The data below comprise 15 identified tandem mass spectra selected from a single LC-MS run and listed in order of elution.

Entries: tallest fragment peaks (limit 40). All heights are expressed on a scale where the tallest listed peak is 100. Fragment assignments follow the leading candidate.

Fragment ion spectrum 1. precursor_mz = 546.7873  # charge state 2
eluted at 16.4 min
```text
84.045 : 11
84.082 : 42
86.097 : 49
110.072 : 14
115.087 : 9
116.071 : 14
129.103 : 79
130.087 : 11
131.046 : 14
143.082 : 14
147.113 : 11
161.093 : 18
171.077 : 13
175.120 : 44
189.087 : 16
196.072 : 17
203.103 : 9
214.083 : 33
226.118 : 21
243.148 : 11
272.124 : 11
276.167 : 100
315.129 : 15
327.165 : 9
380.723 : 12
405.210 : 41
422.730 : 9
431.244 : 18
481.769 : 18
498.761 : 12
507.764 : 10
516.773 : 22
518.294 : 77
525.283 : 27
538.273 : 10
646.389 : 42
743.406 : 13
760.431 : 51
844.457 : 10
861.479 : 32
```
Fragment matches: 175.12 = y1, 276.17 = y2, 405.21 = y3, 518.29 = y4, 646.39 = y5, 760.43 = y6, 380.72 = y6^2+, 861.48 = y7, 431.24 = y7^2+, 481.77 = y8^2+, 131.05 = b1, 743.41 = y6-NH3, 844.46 = y7-NH3, 422.73 = y7-NH3^2+, 214.08 = b2-H2O, 315.13 = b3-H2O, 538.27 = precursor-NH3^2+, 203.10 = internal TT, 243.15 = internal NK, 84.05 = imm(E-H2O), 84.08 = imm(K-NH3), 86.10 = imm(L/I)
Peptide: (+43.01)-STTNKLETR
Reliability: 99%
Lower-ranked matches: none
Molecular formula: C43H77N15O18 | Error: +2.7 ppm | Source protein: Plakophilin-1 (PKP1, Q13835)

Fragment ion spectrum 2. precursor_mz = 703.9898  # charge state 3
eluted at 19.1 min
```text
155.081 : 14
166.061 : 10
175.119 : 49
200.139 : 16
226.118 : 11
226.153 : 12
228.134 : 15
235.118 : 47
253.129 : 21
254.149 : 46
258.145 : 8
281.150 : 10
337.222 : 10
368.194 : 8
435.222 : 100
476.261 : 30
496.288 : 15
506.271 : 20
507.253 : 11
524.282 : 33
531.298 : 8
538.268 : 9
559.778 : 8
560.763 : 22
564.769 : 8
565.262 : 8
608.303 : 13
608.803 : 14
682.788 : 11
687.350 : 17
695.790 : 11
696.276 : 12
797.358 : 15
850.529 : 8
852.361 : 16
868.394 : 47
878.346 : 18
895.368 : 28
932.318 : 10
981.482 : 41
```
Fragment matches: 175.12 = y1, 538.27 = y4, 797.36 = y6, 868.39 = y7, 981.48 = y8, 559.78 = y9^2+, 608.30 = y10^2+, 895.37 = b6, 878.35 = b6-NH3, 608.80 = y10^2+ 13C
Peptide: (+43.01)-YC(+57.02)EKRDPHLAC(+57.02)VAYER
Reliability: 90%
Lower-ranked matches: none
Molecular formula: C89H136N28O28S2 | Error: -2.1 ppm

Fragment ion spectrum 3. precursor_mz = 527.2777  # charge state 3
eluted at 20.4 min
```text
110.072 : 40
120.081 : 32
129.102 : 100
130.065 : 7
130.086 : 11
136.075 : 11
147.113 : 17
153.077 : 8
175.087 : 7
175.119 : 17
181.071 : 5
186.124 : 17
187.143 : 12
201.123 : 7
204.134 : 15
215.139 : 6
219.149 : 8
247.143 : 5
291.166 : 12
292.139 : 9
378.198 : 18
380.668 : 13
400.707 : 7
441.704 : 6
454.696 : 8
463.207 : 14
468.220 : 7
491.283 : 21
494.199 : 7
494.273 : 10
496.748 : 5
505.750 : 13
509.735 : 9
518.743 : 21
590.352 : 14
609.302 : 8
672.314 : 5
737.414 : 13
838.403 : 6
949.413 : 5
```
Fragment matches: 147.11 = y1, 204.13 = y2, 291.17 = y3, 378.20 = y4, 491.28 = y5, 590.35 = y6, 737.41 = y7, 181.07 = b1, 129.10 = y1-H2O, 130.09 = y1-NH3, 186.12 = y2-H2O, 292.14 = b2-NH3, 494.20 = b4-NH3, 153.08 = a1, 110.07 = imm(H), 120.08 = imm(F)
Peptide: (+43.01)-HKSDFGKFVLSSGK
Reliability: 99%
Lower-ranked matches: none
Molecular formula: C71H110N20O21 | Error: -2.6 ppm | Source protein: Calreticulin (CALR, P27797)

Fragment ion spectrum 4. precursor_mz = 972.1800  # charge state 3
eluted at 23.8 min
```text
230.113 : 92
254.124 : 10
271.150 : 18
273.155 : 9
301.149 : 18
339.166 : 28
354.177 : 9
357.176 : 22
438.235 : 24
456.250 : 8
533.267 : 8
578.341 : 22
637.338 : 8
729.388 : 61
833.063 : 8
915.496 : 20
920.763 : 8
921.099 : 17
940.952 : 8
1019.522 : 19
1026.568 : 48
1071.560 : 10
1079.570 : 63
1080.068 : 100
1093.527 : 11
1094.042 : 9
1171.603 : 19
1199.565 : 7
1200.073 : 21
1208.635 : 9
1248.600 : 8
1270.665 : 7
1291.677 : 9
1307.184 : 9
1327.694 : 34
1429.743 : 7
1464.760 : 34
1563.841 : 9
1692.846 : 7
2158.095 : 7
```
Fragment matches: 533.27 = y4, 729.39 = y6, 915.50 = y8, 1171.60 = y10, 1270.67 = y11, 1327.69 = y12, 1464.76 = y13, 1563.84 = y14, 2158.10 = y19, 1079.57 = y19^2+, 1307.18 = y24^2+, 230.11 = b3, 301.15 = b4, 273.16 = a4, 354.18 = internal PQQ, 357.18 = internal PTGT, 1080.07 = y19^2+ 13C
Peptide: TAGAPTGTVPQQLQVHGVQQSVPVTQER selected as M+1
Reliability: 90%
Lower-ranked matches: none
Molecular formula: C124H205N39O42 | Source protein: MHC class II regulatory factor RFX1 (RFX1, P22670)

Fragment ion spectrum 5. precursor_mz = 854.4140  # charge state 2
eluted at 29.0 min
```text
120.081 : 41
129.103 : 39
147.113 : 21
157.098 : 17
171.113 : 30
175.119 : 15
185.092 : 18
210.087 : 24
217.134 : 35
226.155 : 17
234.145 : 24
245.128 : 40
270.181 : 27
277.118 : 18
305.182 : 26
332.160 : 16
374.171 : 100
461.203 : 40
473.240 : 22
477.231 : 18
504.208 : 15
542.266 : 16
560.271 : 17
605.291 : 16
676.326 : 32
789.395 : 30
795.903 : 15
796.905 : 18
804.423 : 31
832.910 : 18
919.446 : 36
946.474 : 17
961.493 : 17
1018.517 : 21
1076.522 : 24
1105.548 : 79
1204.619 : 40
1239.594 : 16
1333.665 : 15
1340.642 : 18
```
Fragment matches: 147.11 = y1, 234.15 = y2, 305.18 = y3, 477.23 = y5, 605.29 = y6, 676.33 = y7, 804.42 = y8, 919.45 = y9, 1018.52 = y10, 1105.55 = y11, 1204.62 = y12, 1333.67 = y13, 789.40 = y15^2+, 504.21 = b4, 129.10 = y1-H2O, 210.09 = b2-H2O, 217.13 = internal PF-CO, 245.13 = internal PF, 277.12 = internal FE, 374.17 = internal PFE, 473.24 = internal PFEV, 560.27 = internal PFEVS, 120.08 = imm(F)
Peptide: (+43.01)-SPFEVSVDKAQGDASK
Reliability: 99%
Lower-ranked matches: none
Molecular formula: C72H114N20O28 | Error: +1.3 ppm | Source protein: Filamin-B (FLNB, O75369)

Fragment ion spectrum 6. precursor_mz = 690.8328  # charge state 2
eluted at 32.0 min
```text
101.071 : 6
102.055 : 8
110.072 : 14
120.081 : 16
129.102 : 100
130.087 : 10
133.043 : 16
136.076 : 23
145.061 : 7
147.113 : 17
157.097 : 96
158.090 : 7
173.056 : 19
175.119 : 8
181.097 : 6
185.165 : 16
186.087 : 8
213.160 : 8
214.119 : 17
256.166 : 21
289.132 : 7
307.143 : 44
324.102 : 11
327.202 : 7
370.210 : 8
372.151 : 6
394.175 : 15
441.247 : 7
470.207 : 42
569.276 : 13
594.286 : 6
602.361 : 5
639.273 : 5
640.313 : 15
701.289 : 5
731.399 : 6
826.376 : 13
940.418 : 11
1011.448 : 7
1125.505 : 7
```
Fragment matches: 147.11 = y1, 307.14 = y2, 470.21 = y3, 569.28 = y4, 640.31 = y5, 826.38 = y7, 940.42 = y8, 1011.45 = y9, 1125.51 = y10, 157.10 = b1, 256.17 = b2, 370.21 = b3, 441.25 = b4, 130.09 = y1-NH3, 289.13 = y2-H2O, 129.10 = a1, 186.09 = internal NA, 214.12 = internal VN, 324.10 = internal YC(+57.02), 372.15 = internal ANGE, 102.06 = imm(E), 133.04 = imm(C(cam)), 136.08 = imm(Y)
Peptide: (+43.01)-LVNANGEAVYC(+57.02)K
Reliability: 99%
Lower-ranked matches: none
Molecular formula: C58H93N17O20S | Error: +0.5 ppm | Source protein: Catalase (CAT, P04040)

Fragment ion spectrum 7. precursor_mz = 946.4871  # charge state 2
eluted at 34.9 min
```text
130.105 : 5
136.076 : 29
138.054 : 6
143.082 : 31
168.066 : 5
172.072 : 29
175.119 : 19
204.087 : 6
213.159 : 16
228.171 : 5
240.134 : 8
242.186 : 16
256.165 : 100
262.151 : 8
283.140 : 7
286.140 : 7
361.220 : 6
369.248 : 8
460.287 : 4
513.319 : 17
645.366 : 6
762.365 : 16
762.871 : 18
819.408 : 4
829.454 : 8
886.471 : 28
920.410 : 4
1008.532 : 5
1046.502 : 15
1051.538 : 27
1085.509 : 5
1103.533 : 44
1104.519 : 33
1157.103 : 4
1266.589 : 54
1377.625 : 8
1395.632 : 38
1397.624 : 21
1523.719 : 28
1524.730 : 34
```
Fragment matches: 175.12 = y1, 262.15 = y2, 361.22 = y3, 460.29 = y4, 645.37 = y6, 829.45 = y8, 886.47 = y9, 1046.50 = y10, 1103.53 = y11, 1266.59 = y12, 1395.63 = y13, 1523.72 = y14, 762.37 = y14^2+, 143.08 = b1, 256.17 = b2, 369.25 = b3, 1085.51 = y11-H2O, 1377.63 = y13-H2O, 228.17 = a2, 242.19 = internal IK, 136.08 = imm(Y), 762.87 = y14^2+ 13C, 1524.73 = y14 13C
Peptide: (+43.01)-VLIKEYGC(+57.02)GPSGQVVSR
Reliability: 99%
Lower-ranked matches: none
Molecular formula: C81H134N24O26S | Error: -1.3 ppm | Source protein: Testis-specific Y-encoded-like protein 5 (TSPYL5, Q86VY4)

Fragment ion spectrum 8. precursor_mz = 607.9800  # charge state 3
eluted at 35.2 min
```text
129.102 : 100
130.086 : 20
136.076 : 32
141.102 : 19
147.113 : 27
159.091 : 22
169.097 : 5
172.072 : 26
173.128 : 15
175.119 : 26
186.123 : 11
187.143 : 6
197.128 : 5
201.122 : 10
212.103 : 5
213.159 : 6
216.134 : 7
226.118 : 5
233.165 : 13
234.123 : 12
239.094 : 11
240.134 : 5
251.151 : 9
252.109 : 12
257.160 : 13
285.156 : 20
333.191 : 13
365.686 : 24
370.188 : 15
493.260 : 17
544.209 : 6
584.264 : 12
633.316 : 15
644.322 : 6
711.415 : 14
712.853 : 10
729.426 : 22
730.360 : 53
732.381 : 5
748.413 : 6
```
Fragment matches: 147.11 = y1, 333.19 = y2, 633.32 = y5, 730.36 = y6, 365.69 = y6^2+, 644.32 = y11^2+, 712.85 = y12^2+, 172.07 = b2, 285.16 = b3, 748.41 = b7, 129.10 = y1-H2O, 130.09 = y1-NH3, 257.16 = a3, 212.10 = internal PGG, 584.26 = internal PGGWW, 159.09 = imm(W)
Peptide: (+43.01)-GALIHNVSKEPGGWWK
Reliability: 90%
Lower-ranked matches: none
Molecular formula: C84H124N24O22 | Error: -7.7 ppm | Source protein: 1-phosphatidylinositol 4,5-bisphosphate phosphodiesterase gamma-2 (PLCG2, P16885)

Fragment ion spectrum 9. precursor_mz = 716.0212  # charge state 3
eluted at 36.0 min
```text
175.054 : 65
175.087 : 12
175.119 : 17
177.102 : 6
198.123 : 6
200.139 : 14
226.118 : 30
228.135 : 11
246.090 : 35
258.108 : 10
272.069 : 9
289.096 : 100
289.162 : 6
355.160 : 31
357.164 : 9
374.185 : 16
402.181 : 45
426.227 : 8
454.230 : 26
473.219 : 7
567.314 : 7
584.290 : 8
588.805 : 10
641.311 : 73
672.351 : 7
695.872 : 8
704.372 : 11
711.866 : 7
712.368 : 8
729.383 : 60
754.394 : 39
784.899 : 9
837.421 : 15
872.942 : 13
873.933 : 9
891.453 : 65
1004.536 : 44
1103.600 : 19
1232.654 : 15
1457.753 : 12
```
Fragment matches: 175.12 = y1, 289.16 = y2, 584.29 = y5, 641.31 = y6, 754.39 = y7, 891.45 = y8, 1004.54 = y9, 1103.60 = y10, 1232.65 = y11, 1457.75 = y13, 729.38 = y13^2+, 837.42 = y15^2+, 872.94 = y16^2+, 175.05 = b1, 289.10 = b2, 402.18 = b3, 473.22 = b4, 672.35 = y12-NH3^2+, 784.90 = y14-H2O^2+, 272.07 = b2-NH3, 374.19 = a3, 198.12 = internal PQ-CO, 200.14 = internal NL-CO, 226.12 = internal PQ, 228.14 = internal NL, 258.11 = internal QE, 355.16 = internal EPQ, 454.23 = internal PQEV, 567.31 = internal PQEVL, 704.37 = internal PQEVLH
Peptide: (+43.01)-MNLASEPQEVLHIGSAHNR
Reliability: 99%
Lower-ranked matches: none
Molecular formula: C89H144N30O30S | Error: +1.5 ppm | Source protein: PDZ and LIM domain protein 1 (PDLIM1, O00151)

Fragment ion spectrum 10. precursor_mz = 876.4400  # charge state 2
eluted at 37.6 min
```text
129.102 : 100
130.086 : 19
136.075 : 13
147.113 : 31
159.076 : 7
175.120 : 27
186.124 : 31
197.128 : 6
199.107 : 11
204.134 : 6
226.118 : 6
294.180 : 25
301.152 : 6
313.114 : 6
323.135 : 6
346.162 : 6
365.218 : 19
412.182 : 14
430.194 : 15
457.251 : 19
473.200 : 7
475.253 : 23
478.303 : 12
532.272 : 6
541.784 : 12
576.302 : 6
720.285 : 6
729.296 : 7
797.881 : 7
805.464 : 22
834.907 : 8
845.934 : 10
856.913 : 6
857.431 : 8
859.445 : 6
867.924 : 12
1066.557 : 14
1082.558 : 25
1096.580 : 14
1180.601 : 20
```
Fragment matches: 147.11 = y1, 294.18 = y2, 365.22 = y3, 478.30 = y4, 805.46 = y7, 1066.56 = y10, 1180.60 = y11, 473.20 = b4, 129.10 = y1-H2O, 130.09 = y1-NH3, 867.92 = precursor-NH3^2+, 301.15 = internal GKD
Peptide: (+43.01)-EGKDVNSSSPVMLAFK
Reliability: 99%
Lower-ranked matches: none
Molecular formula: C75H122N20O26S | Error: +5.4 ppm | Source protein: Translin-associated protein X (TSNAX, Q99598)

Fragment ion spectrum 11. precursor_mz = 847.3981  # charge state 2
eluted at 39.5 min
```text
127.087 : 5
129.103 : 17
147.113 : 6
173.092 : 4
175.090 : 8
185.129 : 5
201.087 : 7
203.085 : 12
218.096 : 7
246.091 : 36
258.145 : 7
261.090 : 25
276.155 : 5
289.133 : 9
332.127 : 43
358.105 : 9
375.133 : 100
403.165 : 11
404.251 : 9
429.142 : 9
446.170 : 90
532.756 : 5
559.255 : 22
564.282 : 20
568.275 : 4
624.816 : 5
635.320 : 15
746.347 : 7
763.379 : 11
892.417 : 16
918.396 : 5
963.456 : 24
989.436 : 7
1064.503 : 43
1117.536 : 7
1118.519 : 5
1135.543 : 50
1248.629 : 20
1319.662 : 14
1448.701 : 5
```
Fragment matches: 147.11 = y1, 276.16 = y2, 404.25 = y3, 564.28 = y4, 635.32 = y5, 763.38 = y6, 892.42 = y7, 963.46 = y8, 1064.50 = y9, 532.76 = y9^2+, 1135.54 = y10, 568.28 = y10^2+, 1248.63 = y11, 624.82 = y11^2+, 1319.66 = y12, 1448.70 = y13, 246.09 = b2, 375.13 = b3, 446.17 = b4, 559.26 = b5, 129.10 = y1-H2O, 258.15 = y2-H2O, 746.35 = y6-NH3, 1117.54 = y10-H2O, 1118.52 = y10-NH3, 218.10 = a2, 173.09 = internal AT, 185.13 = internal AL, 201.09 = internal EA, 261.09 = internal ME, 289.13 = internal C(+57.02)K, 332.13 = internal MEA
Peptide: (+43.01)-AMEALATAEQAC(+57.02)KEK
Reliability: 99%
Lower-ranked matches: none
Molecular formula: C68H116N20O26S2 | Error: +0.3 ppm | Source protein: Ribosome-binding protein 1 (RRBP1, Q9P2E9)

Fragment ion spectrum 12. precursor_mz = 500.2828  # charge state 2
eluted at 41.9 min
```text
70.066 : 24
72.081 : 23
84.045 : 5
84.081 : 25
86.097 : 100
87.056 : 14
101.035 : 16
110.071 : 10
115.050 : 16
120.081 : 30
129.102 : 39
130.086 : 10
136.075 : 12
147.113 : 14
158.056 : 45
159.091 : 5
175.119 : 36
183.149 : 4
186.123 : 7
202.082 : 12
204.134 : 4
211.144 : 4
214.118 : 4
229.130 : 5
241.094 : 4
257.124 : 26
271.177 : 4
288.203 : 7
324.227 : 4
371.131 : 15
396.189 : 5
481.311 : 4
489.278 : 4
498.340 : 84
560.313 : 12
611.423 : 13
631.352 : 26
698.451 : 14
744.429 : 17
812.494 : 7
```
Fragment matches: 175.12 = y1, 489.28 = y4, 560.31 = y5, 631.35 = y6, 744.43 = y7, 72.08 = imm(V), 86.10 = imm(L/I), 87.06 = imm(N)
Peptide: (+42.01)-NVIAALNSR
Reliability: 99%
Lower-ranked matches: none
Molecular formula: C42H74N14O14 | Error: +0.2 ppm | Source protein: ER membrane protein complex subunit 1 (EMC1, Q8N766)

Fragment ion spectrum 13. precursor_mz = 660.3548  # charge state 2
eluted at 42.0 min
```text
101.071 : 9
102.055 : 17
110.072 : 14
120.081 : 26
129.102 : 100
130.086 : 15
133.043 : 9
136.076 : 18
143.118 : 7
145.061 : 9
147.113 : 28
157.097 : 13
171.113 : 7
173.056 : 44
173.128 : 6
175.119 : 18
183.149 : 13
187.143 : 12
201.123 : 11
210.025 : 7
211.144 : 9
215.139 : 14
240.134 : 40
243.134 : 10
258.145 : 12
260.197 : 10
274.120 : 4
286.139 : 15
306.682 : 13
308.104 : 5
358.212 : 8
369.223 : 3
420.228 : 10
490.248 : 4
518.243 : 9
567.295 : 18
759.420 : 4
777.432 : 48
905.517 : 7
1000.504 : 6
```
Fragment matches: 147.11 = y1, 260.20 = y2, 420.23 = y3, 567.30 = y4, 777.43 = y6, 173.06 = b1, 286.14 = b2, 129.10 = y1-H2O, 130.09 = y1-NH3, 145.06 = a1, 258.15 = a2, 358.21 = internal PIF, 518.24 = internal PIFC(+57.02), 102.06 = imm(E), 120.08 = imm(F), 133.04 = imm(C(cam))
Peptide: (+43.01)-ELEKPIFC(+57.02)LK
Reliability: 99%
Lower-ranked matches: none
Molecular formula: C60H98N14O17S | Error: -0.4 ppm | Source protein: Protein unc-13 homolog D (UNC13D, Q70J99)

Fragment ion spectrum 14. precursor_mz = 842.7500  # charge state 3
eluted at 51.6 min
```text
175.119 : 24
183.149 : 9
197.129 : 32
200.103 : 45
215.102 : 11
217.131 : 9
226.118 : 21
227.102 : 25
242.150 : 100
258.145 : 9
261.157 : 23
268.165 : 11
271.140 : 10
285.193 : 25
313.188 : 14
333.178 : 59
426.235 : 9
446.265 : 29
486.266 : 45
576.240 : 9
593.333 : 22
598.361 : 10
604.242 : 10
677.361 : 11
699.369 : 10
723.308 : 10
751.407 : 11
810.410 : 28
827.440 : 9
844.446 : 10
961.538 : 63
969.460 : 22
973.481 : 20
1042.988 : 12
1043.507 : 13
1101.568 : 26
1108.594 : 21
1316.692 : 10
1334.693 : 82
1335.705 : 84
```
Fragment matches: 333.18 = y3, 446.27 = y4, 593.33 = y5, 751.41 = y7, 961.54 = y9, 1108.59 = y10, 1334.69 = y12, 969.46 = y17^2+, 1042.99 = y18^2+, 242.15 = b3, 313.19 = b4, 258.15 = y2-H2O, 677.36 = y6-NH3, 1316.69 = y12-H2O, 285.19 = a4, 200.10 = internal AQ, 227.10 = internal PE, 268.17 = internal PLG, 271.14 = internal AAQ, 1335.71 = y12 13C
Peptide: IGAAQFSDTYHPEFPLGTFIGEK selected as M+1
Reliability: 90%
Lower-ranked matches: none
Molecular formula: C118H169N27O35 | Source protein: Collagen alpha-6(VI) chain (COL6A6, A6NMZ7)

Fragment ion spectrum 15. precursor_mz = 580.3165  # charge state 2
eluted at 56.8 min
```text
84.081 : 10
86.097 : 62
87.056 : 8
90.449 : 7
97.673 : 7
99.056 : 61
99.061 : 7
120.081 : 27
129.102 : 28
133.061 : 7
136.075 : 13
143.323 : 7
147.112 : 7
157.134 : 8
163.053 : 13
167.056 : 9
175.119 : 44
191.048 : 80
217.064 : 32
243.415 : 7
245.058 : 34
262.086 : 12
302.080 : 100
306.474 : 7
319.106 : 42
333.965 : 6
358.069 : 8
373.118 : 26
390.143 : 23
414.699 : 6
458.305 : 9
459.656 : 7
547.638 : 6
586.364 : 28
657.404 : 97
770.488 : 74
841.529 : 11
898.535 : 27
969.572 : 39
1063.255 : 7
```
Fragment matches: 175.12 = y1, 458.31 = y4, 586.36 = y5, 657.40 = y6, 770.49 = y7, 841.53 = y8, 898.54 = y9, 969.57 = y10, 191.05 = b1, 262.09 = b2, 319.11 = b3, 390.14 = b4, 163.05 = a1, 86.10 = imm(L/I)
Peptide: (+43.01)-M(+15.99)AGAIAQGLIR
Reliability: 99%
Lower-ranked matches: none
Molecular formula: C48H86N16O15S | Error: +0.4 ppm | Source protein: Pyrroline-5-carboxylate reductase 3 (PYCR3, Q53H96)

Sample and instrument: Source organism: Homo sapiens. Sample conditions: material: lung tissue; clinical group: lung squamous cell carcinoma tumor; method: label-free LC-MS/MS, Q Exactive, basic reversed-phase fractionation; fraction: bRPLC fraction 08. Proteolysis was carried out with trypsin. The fragmentation method was HCD.